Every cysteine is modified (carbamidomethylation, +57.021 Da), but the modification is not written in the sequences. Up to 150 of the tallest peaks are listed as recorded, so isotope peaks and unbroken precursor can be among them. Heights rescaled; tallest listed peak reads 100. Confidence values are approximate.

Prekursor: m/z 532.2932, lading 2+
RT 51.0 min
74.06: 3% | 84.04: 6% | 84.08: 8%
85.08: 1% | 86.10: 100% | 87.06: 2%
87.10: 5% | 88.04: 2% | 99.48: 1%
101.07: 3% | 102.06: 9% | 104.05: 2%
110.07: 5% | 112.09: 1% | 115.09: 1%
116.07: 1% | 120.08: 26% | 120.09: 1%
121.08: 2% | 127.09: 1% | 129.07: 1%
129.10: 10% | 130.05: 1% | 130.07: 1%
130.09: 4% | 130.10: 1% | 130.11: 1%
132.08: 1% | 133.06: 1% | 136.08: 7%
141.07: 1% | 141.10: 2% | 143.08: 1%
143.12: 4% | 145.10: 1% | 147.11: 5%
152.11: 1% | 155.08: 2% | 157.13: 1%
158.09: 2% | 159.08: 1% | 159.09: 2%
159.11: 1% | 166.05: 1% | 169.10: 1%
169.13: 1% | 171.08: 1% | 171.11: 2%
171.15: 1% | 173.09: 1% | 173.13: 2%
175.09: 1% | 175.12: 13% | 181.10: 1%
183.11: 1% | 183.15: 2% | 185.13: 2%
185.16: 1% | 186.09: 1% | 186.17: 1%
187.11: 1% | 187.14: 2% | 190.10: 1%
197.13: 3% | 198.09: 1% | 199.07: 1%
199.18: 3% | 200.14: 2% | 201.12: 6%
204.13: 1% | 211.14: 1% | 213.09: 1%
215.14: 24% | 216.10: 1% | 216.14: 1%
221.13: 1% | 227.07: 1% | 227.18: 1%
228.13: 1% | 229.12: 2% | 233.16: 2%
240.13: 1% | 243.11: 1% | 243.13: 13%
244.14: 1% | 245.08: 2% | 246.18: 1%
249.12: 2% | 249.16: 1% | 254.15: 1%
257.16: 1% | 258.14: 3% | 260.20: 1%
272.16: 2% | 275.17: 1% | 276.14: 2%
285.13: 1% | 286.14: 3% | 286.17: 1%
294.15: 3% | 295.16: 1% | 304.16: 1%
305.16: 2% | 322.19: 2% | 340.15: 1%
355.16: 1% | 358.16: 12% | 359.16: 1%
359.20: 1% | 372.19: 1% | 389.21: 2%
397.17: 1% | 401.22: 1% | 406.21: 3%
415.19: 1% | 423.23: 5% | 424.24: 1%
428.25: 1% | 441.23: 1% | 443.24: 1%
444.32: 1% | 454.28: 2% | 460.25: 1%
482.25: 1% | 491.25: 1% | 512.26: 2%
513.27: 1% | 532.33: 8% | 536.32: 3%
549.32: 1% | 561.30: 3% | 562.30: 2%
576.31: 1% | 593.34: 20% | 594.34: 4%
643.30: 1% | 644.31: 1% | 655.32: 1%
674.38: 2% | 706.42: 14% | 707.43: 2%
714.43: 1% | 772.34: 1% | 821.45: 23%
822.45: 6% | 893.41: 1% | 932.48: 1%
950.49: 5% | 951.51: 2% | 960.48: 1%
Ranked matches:
1. LEDIGITFR [99%]
PTMs: none
Explained intensity: 69%
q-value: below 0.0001
Source protein: ABC transporter domain-containing protein (PHATRDRAFT_50537, B7GEF1)
Protein's organism: Phaeodactylum tricornutum
Order taken from the database: none
Annotation:
immonium L/I 86.10
immonium F 120.08
a2 215.14
y7 821.45
y5 593.34
y6 706.42
b2 243.13
y1 175.12
b3 358.16
immonium E 102.06
int(DI-CO) 201.12
y7 isotope 822.45
immonium E-H2O 84.04
y8 950.49
immonium L/I isotope 87.10
y3 423.23
y5 isotope 594.34
int(IG-CO) 143.12
immonium T 74.06
y3-NH3 406.21
y4 536.32
int(DIG) 286.14
int(ED) 245.08
immonium D 88.04
y2-NH3 305.16
y6 isotope 707.43
immonium F isotope 121.08
int(TF) 249.12
y1-NH3 158.09
int(IG) 171.11
int(DI) 229.12
int(GIT) 272.16
y2 322.19
y8-H2O 932.48
a2 isotope 216.14
int(ED-H2O) 227.07
b3 isotope 359.16
b2 isotope 244.14
int(TF-CO) 221.13
b3-H2O 340.15
immonium R-NH3 112.09
y5-NH3 576.31
int(GIT-H2O) 254.15
y3 isotope 424.24

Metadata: Sample source (organism): Phaeodactylum tricornutum. Sample conditions: material: cells. Protease for the digest: trypsin. Note that the instrument was Q Exactive Plus.